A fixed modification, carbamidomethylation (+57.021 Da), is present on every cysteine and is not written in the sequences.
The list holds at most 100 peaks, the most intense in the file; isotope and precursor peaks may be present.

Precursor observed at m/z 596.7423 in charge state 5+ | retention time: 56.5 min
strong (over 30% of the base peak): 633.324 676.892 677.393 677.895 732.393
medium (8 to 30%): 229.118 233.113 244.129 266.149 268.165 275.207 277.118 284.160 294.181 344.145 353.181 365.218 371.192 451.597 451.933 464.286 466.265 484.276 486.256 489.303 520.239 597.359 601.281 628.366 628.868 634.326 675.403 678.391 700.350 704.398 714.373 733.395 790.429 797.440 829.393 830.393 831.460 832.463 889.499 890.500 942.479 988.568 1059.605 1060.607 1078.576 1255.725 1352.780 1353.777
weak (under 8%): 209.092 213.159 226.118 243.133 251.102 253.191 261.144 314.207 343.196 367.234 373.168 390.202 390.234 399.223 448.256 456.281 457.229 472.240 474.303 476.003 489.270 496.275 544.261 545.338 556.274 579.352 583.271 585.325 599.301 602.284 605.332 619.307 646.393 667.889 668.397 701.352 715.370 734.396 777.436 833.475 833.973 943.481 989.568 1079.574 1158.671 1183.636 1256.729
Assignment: DKFEIVVPSVSILAEPPVAVVDSVVDKK - 0.99
Modifications: none | Precursor error: +5.7 ppm | Bond coverage: 16 of 27 | Protein: Sulfate ABC transporter, periplasmic sulfate-binding protein (Cthe_2531, A3DIF4) | Protein's organism: Acetivibrio thermocellus | Observed mass: 2978.675 Da
Ions assigned: internal-IV (213.159), b2-H2O (226.118), internal-EI (243.133), b2 (244.129), internal-VPS-H2O (266.149), internal-PVA (268.165), y2 (275.207), internal-FE (277.118), internal-VPS (284.160), internal-PPV (294.181), internal-SIL (314.207), internal-VDK (343.196), internal-PPVA (365.218), internal-PVAV (367.234), internal-PSVS (371.192), internal-FEI (390.202), y3 (390.234), y13 3+ (451.597), y13 3+ isotope (451.933), internal-PPVAV (464.286), internal-PSVSI (484.276), internal-FEIV (489.270), y4 (489.303), b4 (520.239), internal-PSVSIL (597.359), a5 (605.332), y12 2+ (628.366), y12 2+ isotope (628.868), b5 (633.324), b5 isotope (634.326), y13-H2O 2+ (667.889), y13-H2O 2+ isotope (668.397), y6 (675.403), y13 2+ (676.892), y13 2+ isotope (677.393), y13 2+ 2nd isotope (677.895), y13 2+ 3rd isotope (678.391), a6 (704.398), b6 (732.393), b6 isotope (733.395), b6 2nd isotope (734.396), y7 (790.429), b7 (831.460), b7 isotope (832.463), y8 (889.499), y8 isotope (890.500), y9 (988.568), y9 isotope (989.568), y10 (1059.605), y10 isotope (1060.607), y11 (1158.671), b11-H2O (1183.636), y12 (1255.725), y12 isotope (1256.729), y13 (1352.780), y13 isotope (1353.777)

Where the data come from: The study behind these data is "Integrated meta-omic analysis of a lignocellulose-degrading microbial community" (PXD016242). Sample details: organism: SEM1b microbial consortium (Ruminiclostridium thermocellum, Coprothermobacter proteolyticus, Methanothermobacter thermautotrophicus and others); material: cells from culture; medium: spruce cellulose medium; time: 13 h. Digestion protease: trypsin. Instrument = Q Exactive; fragmentation = HCD.